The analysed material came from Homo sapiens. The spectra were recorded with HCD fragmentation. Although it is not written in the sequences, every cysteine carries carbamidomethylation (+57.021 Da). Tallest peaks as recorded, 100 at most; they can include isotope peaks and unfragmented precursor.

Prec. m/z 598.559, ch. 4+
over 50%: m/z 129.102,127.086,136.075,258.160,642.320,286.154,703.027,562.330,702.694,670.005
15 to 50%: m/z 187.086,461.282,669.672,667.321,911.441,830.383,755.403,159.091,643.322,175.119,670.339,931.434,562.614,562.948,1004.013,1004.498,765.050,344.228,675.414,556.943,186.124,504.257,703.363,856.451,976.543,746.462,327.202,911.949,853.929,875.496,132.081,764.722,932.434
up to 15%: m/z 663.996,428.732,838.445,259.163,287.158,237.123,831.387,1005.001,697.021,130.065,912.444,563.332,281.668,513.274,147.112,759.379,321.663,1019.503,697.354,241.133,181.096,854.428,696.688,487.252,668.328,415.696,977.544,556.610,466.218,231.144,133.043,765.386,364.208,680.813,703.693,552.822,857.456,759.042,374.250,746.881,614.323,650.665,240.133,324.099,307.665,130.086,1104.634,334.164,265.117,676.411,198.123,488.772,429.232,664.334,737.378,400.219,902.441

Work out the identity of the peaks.
175.119: y1+ +R
374.250: y3+ +AK
461.282: y4+ +S
231.144: y4++
562.330: y5+ +T
281.668: y5++
675.414: y6+ +L
875.496: y8+ +EA
976.543: y9+ +T
488.772: y9++
1104.634: y10+ +K
552.822: y10++
853.929: y15++
911.441: y16++ +D
650.665: y17+++ +K
1004.013: y18++ +G
669.672: y18+++
702.694: y19+++ +V
764.722: y20+++ +W
286.154: b2+ +VW
737.378: y13-H2O++
902.441: y16-H2O++
258.160: a2+
400.219: internal-VGKD
159.091: imm. W
259.163: a2+ iso1
287.158: b2+ iso1
563.332: y5+ iso1
670.005: y18+++ iso1
670.339: y18+++ iso2
676.411: y6+ iso1
703.027: y19+++ iso1
703.363: y19+++ iso2
703.693: y19+++ iso3
765.050: y20+++ iso1
765.386: y20+++ iso2
854.428: y15++ iso1
911.949: y16++ iso1
912.444: y16++ iso2
977.544: y9+ iso1

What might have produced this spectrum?
VWVGKDSQEEEKTEALTSAKR (confidence 0.99)

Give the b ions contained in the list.
b2.

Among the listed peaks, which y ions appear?
y1, y3, y4, y5, y6, y8, y9, y10, y15, y16, y17, y18, y19 and y20.